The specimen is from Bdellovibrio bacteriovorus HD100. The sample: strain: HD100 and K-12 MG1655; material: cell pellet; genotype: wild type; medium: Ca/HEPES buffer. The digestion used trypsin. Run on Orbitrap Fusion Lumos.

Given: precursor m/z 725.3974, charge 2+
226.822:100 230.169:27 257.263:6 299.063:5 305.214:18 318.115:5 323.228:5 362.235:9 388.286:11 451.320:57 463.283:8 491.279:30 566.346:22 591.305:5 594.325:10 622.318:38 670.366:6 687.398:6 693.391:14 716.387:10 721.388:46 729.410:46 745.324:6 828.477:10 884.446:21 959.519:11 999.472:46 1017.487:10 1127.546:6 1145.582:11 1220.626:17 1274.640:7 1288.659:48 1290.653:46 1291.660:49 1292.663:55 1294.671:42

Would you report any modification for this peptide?
The answer is yes: a TMTpro tag on the N-terminus and a TMTpro tag on K7.

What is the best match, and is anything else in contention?
[+304.2071]-GEMVYDK[+304.2071]
Confidence: near certain

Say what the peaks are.
451.320: y1+
721.388: b4+
729.410: y3+
999.472: b6+
622.318: b3+
491.279: b2+
566.346: y2+
884.446: b5+
305.214: cleaved tag
693.391: a4+
959.519: y5+
716.387: precursor-H2O++
828.477: y4+
594.325: a3+
362.235: b1+
463.283: a2+

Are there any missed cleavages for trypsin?
There are none.

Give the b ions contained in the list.
b1, b2, b3, b4, b5 and b6.